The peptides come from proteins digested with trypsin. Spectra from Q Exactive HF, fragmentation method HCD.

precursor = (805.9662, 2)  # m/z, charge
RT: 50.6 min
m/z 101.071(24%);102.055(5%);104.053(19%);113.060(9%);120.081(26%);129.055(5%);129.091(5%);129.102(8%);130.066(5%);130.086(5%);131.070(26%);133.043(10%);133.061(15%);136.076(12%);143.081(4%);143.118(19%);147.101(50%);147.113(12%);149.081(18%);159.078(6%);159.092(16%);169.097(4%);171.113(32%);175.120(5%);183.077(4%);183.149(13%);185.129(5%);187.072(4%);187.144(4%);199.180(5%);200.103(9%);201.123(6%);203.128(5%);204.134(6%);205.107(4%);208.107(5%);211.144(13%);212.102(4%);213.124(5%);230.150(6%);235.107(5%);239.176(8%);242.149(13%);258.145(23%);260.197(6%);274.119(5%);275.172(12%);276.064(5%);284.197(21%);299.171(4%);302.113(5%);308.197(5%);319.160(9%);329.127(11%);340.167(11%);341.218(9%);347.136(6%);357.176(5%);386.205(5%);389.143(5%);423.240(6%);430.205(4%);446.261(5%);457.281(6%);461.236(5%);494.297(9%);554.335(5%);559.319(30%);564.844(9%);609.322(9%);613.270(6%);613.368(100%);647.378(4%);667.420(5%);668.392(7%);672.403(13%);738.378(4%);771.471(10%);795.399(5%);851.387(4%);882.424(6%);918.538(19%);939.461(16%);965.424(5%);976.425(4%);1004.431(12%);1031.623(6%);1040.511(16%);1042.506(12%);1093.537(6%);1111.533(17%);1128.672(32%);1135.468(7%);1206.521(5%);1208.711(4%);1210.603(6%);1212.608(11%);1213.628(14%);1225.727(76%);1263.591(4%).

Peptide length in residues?
15 residues.

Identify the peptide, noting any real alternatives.
SGIQPPIFVIPSLSR [almost certain]

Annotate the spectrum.
Q immonium: 101.07
F immonium: 120.08
y1: 175.12
a3: 230.15
b3: 258.15
internal GIQ: 299.17
internal PPI: 308.20
b4: 386.21
internal PIFV: 457.28
internal PPIFV: 554.34
y5: 559.32
y10^2: 564.84
y11^2: 613.37
internal PPIFVI: 667.42
y12-18^2: 668.39
y6: 672.40
y7: 771.47
y8: 918.54
y9: 1031.62
y10: 1128.67
y11-17: 1208.71
y11: 1225.73

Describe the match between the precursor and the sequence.
From the calculated m/z, 805.9669, an error of -0.8 ppm follows.

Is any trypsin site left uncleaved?
Missed cleavages: none.

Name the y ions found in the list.
y1, y5, y6, y7, y8, y9, y10 and y11.

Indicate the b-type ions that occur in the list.
b3 and b4.